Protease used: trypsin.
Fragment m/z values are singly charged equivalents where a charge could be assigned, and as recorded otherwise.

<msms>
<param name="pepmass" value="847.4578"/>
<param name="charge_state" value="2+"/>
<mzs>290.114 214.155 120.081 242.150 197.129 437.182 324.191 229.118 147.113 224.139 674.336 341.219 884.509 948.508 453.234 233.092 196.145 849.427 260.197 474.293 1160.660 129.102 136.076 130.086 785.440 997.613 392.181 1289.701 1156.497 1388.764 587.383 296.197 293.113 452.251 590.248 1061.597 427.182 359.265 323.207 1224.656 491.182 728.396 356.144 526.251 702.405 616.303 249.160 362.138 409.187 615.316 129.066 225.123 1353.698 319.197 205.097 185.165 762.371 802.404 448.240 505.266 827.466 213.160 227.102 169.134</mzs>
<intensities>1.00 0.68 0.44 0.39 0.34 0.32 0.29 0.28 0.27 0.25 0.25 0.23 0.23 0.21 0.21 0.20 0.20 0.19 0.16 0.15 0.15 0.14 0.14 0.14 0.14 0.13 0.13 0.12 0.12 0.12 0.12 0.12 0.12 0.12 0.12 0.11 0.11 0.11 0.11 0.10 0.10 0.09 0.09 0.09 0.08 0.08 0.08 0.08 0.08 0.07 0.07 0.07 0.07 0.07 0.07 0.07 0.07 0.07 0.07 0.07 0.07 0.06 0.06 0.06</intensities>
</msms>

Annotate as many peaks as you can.
147.113: y1 +K, 260.197: y2 +L, 359.265: y3 +V, 474.293: y4 +D, 702.405: y6 +DI, 948.508: y8 +VM(ox), 1061.597: y9 +I, 1224.656: y10 +Y, 1353.698: y11 +E, 242.150: b2 +QL, 341.219: b3 +V, 129.102: y1-H2O, 130.086: y1-NH3, 785.440: y7-CH4SO, 884.509: y8-CH4SO, 1160.660: y10-CH4SO, 1289.701: y11-CH4SO, 1388.764: y12-CH4SO, 224.139: b2-H2O, 225.123: b2-NH3, 323.207: b3-H2O, 324.191: b3-NH3, 452.251: b4-H2O, 453.234: b4-NH3, 615.316: b5-H2O, 616.303: b5-NH3, 728.396: b6-H2O, 827.466: b7-H2O, 214.155: a2, 185.165: LV-CO internal, 213.160: LV internal, 229.118: VE internal, 293.113: EY internal, 362.138: VM(ox)D internal, 392.181: VEY internal, 491.182: M(ox)DID internal, 505.266: LVEY internal, 136.076: immonium Y

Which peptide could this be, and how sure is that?
1) QLVEYIVM(ox)DIDVLK [firm]

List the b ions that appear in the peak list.
b2 and b3.

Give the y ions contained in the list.
y1, y2, y3, y4, y6, y8, y9, y10 and y11.

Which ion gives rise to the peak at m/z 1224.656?
Peak m/z 1224.656 -> y10: the last 10 residues (YIVMDIDVLK), charge 1+.

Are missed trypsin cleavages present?
Zero.